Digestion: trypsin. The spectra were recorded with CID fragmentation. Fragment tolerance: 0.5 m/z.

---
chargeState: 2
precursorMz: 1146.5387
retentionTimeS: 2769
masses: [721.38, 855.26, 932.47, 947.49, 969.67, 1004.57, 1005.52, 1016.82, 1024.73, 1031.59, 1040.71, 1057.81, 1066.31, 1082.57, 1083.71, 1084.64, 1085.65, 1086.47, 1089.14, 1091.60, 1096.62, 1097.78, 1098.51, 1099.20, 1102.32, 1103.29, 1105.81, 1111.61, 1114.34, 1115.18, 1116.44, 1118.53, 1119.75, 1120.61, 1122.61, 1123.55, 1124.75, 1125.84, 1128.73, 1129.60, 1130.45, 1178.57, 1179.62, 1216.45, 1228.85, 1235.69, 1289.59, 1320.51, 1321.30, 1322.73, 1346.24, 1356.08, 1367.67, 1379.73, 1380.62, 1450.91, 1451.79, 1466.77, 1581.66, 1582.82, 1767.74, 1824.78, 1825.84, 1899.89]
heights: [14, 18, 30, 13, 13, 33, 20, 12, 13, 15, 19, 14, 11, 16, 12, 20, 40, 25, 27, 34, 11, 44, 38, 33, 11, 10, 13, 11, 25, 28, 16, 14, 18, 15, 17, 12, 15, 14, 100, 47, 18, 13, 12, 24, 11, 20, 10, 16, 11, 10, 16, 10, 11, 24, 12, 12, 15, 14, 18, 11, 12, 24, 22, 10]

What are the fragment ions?
m/z 721.38: y7
m/z 947.49: y9
m/z 969.67: y21²⁺
m/z 1004.57: y10
m/z 1005.52: y10 13C
m/z 1040.71: y23²⁺
m/z 1091.60: y11
m/z 1096.62: b13-H2O
m/z 1178.57: y12
m/z 1235.69: y13
m/z 1322.73: y14
m/z 1379.73: y15
m/z 1380.62: y15 13C
m/z 1466.77: y16
m/z 1581.66: y17
m/z 1582.82: y17 13C
m/z 1767.74: y19
m/z 1824.78: y20
m/z 1825.84: y20 13C
m/z 1899.89: b22

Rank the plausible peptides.
VLAAIGGEDSGSGSSGPEDAAAFAR
Reliability: very high

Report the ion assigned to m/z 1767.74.
The m/z 1767.74 peak is y19, meaning the last 19 residues (GEDSGSGSSGPEDAAAFAR), charge 1+.